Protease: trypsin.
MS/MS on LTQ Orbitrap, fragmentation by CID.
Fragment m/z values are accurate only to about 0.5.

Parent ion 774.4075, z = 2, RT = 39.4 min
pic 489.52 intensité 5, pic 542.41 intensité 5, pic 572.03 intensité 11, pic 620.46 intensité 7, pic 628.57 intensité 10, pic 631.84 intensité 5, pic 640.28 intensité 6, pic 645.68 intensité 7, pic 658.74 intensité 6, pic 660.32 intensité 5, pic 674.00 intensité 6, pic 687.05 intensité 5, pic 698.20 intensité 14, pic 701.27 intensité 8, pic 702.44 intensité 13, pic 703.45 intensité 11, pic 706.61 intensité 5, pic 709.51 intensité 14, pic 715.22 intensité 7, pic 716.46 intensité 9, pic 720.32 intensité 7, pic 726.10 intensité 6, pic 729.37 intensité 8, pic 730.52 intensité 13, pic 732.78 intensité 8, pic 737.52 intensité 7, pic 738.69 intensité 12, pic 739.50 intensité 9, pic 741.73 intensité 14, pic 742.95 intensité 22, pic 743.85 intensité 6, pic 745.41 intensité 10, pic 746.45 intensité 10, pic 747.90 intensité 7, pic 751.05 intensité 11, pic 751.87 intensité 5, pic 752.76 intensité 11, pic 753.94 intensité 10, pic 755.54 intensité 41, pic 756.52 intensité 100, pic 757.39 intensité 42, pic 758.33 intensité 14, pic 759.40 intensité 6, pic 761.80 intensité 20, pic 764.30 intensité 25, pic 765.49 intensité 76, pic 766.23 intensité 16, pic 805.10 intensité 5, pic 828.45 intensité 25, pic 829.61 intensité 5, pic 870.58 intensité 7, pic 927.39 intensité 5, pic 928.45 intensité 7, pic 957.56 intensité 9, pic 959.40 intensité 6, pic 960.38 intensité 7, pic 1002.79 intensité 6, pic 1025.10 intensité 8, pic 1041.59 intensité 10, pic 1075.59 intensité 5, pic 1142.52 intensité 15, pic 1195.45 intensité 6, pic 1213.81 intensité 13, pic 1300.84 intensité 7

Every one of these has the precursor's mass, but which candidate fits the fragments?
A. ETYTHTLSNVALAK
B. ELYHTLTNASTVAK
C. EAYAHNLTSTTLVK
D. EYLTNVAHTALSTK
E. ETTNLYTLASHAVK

Option: D; peptide: EYLTNVAHTALSTK. How many b and y ions does each candidate match? 4 for A, 5 for B, 4 for C, 14 for D and 2 for E.

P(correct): 0.99
Peaks accounted for:
* 765.49 = prec-H2O^2
* 757.39 = y7
* 828.45 = y8
* 1142.52 = y11
* 758.33 = y7 iso1
* 702.44 = b6-H2O
* 572.03 = y11^2
* 1041.59 = y10
* 628.57 = y12^2
* 620.46 = y6
* 720.32 = b6
* 928.45 = b8
* 829.61 = y8 iso1